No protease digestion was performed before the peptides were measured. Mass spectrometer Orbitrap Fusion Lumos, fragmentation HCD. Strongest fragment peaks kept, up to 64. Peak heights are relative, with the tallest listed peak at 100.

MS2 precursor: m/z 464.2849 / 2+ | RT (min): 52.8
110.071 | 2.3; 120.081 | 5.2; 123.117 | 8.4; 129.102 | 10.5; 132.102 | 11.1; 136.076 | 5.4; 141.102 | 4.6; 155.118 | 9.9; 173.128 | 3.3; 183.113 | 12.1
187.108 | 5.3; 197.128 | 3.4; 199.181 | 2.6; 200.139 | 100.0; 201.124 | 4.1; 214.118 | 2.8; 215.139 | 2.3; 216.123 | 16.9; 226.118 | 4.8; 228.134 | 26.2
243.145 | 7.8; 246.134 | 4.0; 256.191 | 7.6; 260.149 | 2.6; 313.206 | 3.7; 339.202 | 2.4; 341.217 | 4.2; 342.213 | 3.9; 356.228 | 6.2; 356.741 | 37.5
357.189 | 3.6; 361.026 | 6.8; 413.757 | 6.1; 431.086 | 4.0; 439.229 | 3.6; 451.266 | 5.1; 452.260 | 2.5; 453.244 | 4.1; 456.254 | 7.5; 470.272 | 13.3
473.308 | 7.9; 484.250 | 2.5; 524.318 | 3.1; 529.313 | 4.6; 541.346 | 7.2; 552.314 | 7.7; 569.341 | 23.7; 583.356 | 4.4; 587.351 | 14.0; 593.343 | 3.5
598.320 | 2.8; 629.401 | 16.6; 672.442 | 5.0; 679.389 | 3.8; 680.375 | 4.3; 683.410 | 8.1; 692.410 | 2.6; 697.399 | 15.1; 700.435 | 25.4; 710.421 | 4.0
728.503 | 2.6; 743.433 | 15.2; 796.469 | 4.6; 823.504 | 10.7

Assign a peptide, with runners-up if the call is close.
NIINKNVL
Probability correct: 99%

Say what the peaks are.
132.102: y1, 200.139: a2, 214.118: int. NV, 228.134: b2, 243.145: int. NK, 341.217: b3, 342.213: int. KNV, 356.228: int. INK, 357.189: int. NKN, 456.254: int. NKNV, 470.272: int. INKN, 473.308: y4, 583.356: b5, 587.351: y5, 679.389: b6-H2O, 680.375: b6-NH3, 683.410: y6-NH3, 697.399: b6, 700.435: y6, 796.469: b7

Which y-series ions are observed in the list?
y1, y4, y5 and y6.

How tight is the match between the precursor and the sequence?
The theoretical value, m/z 464.2847, yields a relative error of +0.4 ppm.

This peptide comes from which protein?
EARP and GARP complex-interacting protein 1 (EIPR1, Q53HC9), residues 53 to 60.